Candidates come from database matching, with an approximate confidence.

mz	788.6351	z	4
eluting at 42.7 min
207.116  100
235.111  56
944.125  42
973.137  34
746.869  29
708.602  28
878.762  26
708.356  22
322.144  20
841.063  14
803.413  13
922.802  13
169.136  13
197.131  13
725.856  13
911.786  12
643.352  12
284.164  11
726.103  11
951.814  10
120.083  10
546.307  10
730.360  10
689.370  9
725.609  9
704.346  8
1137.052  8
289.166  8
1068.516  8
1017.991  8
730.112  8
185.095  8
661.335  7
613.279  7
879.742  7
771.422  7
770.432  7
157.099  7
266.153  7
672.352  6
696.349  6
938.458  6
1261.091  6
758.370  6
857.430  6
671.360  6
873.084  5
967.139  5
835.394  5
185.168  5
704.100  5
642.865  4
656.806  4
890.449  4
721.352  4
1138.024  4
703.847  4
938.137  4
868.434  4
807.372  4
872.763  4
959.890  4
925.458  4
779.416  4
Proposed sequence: SFSPVITM[Oxidation]HTEGNEITFTRPNDDKENR, 0.99
Mods: oxidation on M8 | Mass error: +13.8 ppm | Share of listed intensity explained: 73% | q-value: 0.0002 | Protein match: Large ribosomal subunit protein uL6 (rplF, A0AAW9K4H2) | Residues: 36-62 | Species: Carnobacterium maltaromaticum
Annotation:
207.116  100 [a2]
235.111  56 [b2]
944.125  42 [y24^3]
973.137  34 [y25^3]
746.869  29 [y12^2]
708.602  28 [y24^4+i]
878.762  26 [y22^3]
708.356  22 [y24^4]
322.144  20 [b3]
841.063  14 [y21^3]
803.413  13 [y13^2]
922.802  13 [unknown]
169.136  13 [internal PV-CO]
197.131  13 [internal PV]
725.856  13 [unknown]
911.786  12 [y23^3]
643.352  12 [unknown]
284.164  11 [internal SPV]
726.103  11 [unknown]
951.814  10 [unknown]
120.083  10 [imm(F)]
546.307  10 [y4]
730.360  10 [y25^4+i]
689.370  9 [unknown]
725.609  9 [unknown]
704.346  8 [unknown]
1137.052  8 [y19^2]
289.166  8 [y2]
1068.516  8 [y18^2]
1017.991  8 [y17^2]
730.112  8 [y25^4]
185.095  8 [internal SP]
661.335  7 [y5]
613.279  7 [unknown]
879.742  7 [unknown]
771.422  7 [unknown]
770.432  7 [unknown]
157.099  7 [internal SP-CO]
266.153  7 [internal SPV-H2O]
672.352  6 [unknown]
696.349  6 [y11^2]
938.458  6 [unknown]
1261.091  6 [y21^2]
758.370  6 [y19^3]
857.430  6 [unknown]
671.360  6 [unknown]
873.084  5 [unknown]
967.139  5 [unknown]
835.394  5 [unknown]
185.168  5 [unknown]
704.100  5 [unknown]
642.865  4 [unknown]
656.806  4 [unknown]
890.449  4 [unknown]
721.352  4 [unknown]
1138.024  4 [unknown]
703.847  4 [unknown]
938.137  4 [unknown]
868.434  4 [unknown]
807.372  4 [y20^3]
872.763  4 [unknown]
959.890  4 [unknown]
925.458  4 [unknown]
779.416  4 [unknown]

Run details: Recorded for this sample: material: bacterial cells; medium: meat simulation medium; time: exponential growth phase. Digestion was done with trypsin. The instrument in this experiment was Q Exactive HF-X; ions were fragmented by HCD.